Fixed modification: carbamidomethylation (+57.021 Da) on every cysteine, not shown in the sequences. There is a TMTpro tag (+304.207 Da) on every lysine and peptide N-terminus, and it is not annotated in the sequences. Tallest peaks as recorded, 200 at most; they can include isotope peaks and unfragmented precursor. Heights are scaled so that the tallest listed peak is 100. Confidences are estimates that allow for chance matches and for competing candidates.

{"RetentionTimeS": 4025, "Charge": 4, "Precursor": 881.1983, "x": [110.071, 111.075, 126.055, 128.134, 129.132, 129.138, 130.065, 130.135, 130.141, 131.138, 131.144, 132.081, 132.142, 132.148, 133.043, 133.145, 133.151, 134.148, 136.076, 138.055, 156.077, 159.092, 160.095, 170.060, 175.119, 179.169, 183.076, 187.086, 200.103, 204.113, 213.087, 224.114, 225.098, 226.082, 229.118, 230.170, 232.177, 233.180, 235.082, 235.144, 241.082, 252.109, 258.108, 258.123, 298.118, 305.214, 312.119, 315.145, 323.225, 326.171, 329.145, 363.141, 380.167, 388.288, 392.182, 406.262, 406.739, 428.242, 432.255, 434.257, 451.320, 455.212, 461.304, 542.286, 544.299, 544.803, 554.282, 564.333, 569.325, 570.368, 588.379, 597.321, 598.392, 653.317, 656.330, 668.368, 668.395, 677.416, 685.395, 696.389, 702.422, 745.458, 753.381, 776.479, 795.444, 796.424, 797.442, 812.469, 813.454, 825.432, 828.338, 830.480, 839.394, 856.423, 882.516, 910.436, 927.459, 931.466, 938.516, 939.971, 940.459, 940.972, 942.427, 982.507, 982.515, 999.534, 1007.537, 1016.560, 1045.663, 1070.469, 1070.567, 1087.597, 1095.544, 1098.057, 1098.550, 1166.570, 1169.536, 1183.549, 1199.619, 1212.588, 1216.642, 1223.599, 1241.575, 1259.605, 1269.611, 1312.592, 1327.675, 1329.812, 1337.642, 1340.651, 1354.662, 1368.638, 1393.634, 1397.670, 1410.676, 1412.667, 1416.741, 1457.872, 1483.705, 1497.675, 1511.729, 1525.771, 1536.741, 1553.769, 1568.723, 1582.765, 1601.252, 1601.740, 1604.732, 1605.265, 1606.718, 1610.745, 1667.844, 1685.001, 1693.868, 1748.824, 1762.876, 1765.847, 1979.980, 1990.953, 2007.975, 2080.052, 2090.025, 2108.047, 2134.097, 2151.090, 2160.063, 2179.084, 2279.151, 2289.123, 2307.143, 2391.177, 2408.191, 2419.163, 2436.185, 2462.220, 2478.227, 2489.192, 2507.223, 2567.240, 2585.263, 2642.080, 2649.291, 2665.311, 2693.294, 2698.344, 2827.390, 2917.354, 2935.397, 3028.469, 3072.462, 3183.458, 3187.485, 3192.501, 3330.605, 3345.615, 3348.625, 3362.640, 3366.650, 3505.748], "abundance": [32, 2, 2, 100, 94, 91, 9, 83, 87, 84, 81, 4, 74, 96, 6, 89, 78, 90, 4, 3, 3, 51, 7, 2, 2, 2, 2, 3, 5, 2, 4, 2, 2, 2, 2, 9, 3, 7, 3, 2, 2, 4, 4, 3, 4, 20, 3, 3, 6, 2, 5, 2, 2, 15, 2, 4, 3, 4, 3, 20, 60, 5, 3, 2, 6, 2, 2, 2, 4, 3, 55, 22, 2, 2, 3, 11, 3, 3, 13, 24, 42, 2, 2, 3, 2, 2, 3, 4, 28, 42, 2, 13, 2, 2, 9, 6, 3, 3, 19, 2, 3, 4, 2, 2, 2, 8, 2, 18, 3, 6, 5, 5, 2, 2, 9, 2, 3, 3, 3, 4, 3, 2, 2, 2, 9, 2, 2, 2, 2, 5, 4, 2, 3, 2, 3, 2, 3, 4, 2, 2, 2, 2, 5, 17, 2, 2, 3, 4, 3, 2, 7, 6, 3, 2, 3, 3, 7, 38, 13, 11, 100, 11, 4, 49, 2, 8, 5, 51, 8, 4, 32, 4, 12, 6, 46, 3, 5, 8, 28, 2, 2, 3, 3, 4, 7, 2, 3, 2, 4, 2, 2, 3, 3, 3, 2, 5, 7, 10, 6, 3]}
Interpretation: EYVELCNGAGRPDLEVAQEAWQNHK (confidence 99%)
Chemical formula: C141[13C]14H239N39[15N]4O48S; Monoisotopic mass: 3520.7654 Da; Cleavages seen: 21 of 24; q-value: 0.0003; From protein: Ubiquitin carboxyl-terminal hydrolase 11 (Usp11, Q5D006); Residues: 371-395; Species: Rattus norvegicus; Stretches of unproven order: P12-D13, V16-Q18
Annotation: 128.134 = reporter ion, 2007.975 = b15, 132.148 = reporter ion, 129.132 = reporter ion, 129.138 = reporter ion, 134.148 = reporter ion, 133.145 = reporter ion, 130.141 = reporter ion, 131.138 = reporter ion, 130.135 = reporter ion, 131.144 = reporter ion, 133.151 = reporter ion, 132.142 = reporter ion, 451.320 = y1, 588.379 = y2, 159.092 = immonium W, 825.432 = b4, 702.422 = y3, 1765.847 = b13, 110.071 = immonium H, 813.454 = y4-NH3, 696.389 = b3, 597.321 = b2, 434.257 = b1, 305.214 = whole tag, 938.516 = b5, 1016.560 = y5, 1553.769 = b11, 1979.980 = a15, 685.395 = y3-NH3, 830.480 = y4, 1990.953 = b15-NH3, 1269.611 = b8, 1098.550 = b6, 999.534 = y5-NH3, 2489.192 = b20-NH3, 160.095 = immonium W isotope, 544.299 = y6++, 133.043 = immonium C(cam), 329.145 = internal-AQE, 1070.567 = y6-NH3, 1340.651 = b9, 200.103 = internal-AQ, 455.212 = internal-PDLE, 1087.597 = y6, 2160.063 = b17-H2O, 1536.741 = b11-NH3, 2090.025 = b16-NH3, 136.076 = immonium Y, 258.108 = internal-QE, 406.262 = a1, 252.109 = internal-NH, 569.325 = a2, 812.469 = y4-H2O, 1212.588 = b7, 213.087 = internal-PD, 2289.123 = b18-NH3, 797.442 = a4, 1216.642 = y7, 315.145 = internal-WQ, 1748.824 = b13-NH3, 570.368 = y2-H2O, 931.466 = b14-NH3++, 258.123 = internal-AW, 1410.676 = b22++, 668.395 = a3, 1199.619 = y7-NH3, 392.182 = internal-YVE, 1337.642 = b21-H2O++, 224.114 = internal-NH-CO, 1525.771 = a11, 2917.354 = b23-NH3, 326.171 = internal-PDL, 111.075 = immonium H isotope, 544.803 = y6++ isotope, 554.282 = internal-PDLEV, 939.971 = b14++, 380.167 = internal-QNH, 1397.670 = b10, 1327.675 = y8-NH3, 2567.240 = y20-NH3, 229.118 = internal-VE

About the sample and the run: The sample analysed here came from Rattus norvegicus. Conditions of this sample: material: hippocampus; time: aged (70 weeks old at start); tmt mix: ethanol gavage and water gavage rats; fraction: 18. Digestion was done with trypsin. Acquisition instrument: Q Exactive HF.